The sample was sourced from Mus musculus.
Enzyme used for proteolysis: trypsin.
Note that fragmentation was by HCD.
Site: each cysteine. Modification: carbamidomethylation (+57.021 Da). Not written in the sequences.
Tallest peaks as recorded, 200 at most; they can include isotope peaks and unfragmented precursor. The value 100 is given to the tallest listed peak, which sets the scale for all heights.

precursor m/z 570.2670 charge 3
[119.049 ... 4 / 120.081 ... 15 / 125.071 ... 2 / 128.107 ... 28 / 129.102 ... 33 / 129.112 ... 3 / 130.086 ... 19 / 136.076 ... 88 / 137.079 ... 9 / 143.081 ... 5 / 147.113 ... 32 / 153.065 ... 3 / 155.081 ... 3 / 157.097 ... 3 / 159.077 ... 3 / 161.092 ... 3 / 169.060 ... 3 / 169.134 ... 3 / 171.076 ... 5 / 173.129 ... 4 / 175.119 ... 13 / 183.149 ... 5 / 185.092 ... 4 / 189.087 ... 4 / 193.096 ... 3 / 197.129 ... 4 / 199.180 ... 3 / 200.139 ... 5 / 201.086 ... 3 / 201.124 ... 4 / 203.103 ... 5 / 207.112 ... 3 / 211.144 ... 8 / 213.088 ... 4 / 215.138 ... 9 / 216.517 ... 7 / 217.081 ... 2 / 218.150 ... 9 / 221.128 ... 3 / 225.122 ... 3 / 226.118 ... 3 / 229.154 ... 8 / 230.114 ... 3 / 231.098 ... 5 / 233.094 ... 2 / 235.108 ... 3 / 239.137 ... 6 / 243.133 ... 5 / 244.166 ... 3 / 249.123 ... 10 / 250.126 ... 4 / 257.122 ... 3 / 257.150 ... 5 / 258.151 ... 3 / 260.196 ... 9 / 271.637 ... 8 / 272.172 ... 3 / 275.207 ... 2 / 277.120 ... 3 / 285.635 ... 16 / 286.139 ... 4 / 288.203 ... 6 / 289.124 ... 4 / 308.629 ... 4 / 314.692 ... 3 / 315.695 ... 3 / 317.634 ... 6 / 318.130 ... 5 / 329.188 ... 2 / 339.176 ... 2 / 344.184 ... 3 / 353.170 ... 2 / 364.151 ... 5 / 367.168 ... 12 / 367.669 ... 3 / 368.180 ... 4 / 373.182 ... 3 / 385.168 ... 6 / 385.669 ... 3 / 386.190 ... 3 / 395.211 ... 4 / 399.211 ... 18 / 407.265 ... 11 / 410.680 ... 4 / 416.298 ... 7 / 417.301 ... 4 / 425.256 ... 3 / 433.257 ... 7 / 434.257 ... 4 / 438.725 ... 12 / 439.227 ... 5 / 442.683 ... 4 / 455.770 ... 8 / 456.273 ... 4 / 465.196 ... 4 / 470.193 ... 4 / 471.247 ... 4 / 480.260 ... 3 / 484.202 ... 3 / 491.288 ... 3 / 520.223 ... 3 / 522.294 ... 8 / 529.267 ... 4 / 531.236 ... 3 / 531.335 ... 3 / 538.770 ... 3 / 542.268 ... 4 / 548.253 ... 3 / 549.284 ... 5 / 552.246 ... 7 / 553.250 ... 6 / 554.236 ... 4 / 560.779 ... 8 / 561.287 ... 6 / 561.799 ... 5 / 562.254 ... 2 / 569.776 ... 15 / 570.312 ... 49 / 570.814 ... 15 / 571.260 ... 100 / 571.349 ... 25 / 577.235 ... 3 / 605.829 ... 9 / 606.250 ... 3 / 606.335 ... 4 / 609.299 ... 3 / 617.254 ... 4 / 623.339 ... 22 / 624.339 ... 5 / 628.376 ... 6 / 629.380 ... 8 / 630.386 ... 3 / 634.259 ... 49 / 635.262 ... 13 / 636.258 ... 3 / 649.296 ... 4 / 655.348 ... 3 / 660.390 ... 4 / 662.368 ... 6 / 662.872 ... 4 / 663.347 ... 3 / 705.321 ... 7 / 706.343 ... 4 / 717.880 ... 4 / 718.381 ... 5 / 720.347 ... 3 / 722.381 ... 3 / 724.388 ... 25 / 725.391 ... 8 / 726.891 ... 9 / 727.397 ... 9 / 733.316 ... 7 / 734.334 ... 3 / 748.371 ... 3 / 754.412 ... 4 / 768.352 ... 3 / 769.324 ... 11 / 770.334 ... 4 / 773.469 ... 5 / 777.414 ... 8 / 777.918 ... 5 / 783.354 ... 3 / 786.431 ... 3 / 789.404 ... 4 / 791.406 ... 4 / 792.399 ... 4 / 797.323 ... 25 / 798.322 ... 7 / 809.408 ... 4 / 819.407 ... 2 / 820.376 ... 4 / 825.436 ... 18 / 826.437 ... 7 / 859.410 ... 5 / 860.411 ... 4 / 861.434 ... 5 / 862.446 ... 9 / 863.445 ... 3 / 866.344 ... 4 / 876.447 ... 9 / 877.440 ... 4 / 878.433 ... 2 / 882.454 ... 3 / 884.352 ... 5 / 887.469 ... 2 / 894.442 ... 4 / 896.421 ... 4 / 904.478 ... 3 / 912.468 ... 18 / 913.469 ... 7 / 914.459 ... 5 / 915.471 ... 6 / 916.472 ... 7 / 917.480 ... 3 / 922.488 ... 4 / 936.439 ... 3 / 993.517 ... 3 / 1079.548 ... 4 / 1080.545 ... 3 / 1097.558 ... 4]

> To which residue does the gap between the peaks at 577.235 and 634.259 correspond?
They sit 57.024 apart, and that matches glycine (G) (residue mass 57.021).

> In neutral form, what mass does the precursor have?
1707.779 Da, obtained as 3 × (m/z − 1.00728).

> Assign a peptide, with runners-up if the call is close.
TRDM(+15.99)GGYSTTTDFIK
Confidence in the match: 0.99
Alternative assignments: n/a

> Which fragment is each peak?
y1 at 147.113 | y2 at 260.196 | y3 at 407.265 | y4 at 522.294 | y5 at 623.339 | y6 at 724.388 | y7 at 825.436 | y8 at 912.468 | b3 at 373.182 | b4 at 520.223 | b5 at 577.235 | b5^2 at 289.124 | b6 at 634.259 | b6^2 at 317.634 | b7 at 797.323 | b8 at 884.352 | b8^2 at 442.683 | y1-H2O at 129.102 | y1-NH3 at 130.086 | y9-H2O^2 at 529.267 | b6-H2O^2 at 308.629 | b8-H2O at 866.344 | b9-H2O^2 at 484.202 | a7 at 769.324 | internal ST-CO at 161.092 | internal ST-H2O at 171.076 | internal TT-H2O at 185.092 | internal ST at 189.087 | internal TT at 203.103 | internal TD at 217.081 | internal TTD at 318.130 | internal TDF at 364.151 | internal TTDF at 465.196 | imm(F) at 120.081 | imm(R) at 129.112 | imm(Y) at 136.076 | imm(Y) iso1 at 137.079 | y5 iso1 at 624.339 | b6 iso1 at 635.262 | y6 iso1 at 725.391 | a7 iso1 at 770.334 | b7 iso1 at 798.322 | y7 iso1 at 826.437 | y8 iso1 at 913.469
Looks chimeric with: TGAHLELSLAK (2+, m/z 570.32): b2 at 159.077 | y2 at 218.150 | b3 at 230.114 | b6 at 609.299 | y6 at 660.390 | b7 at 722.381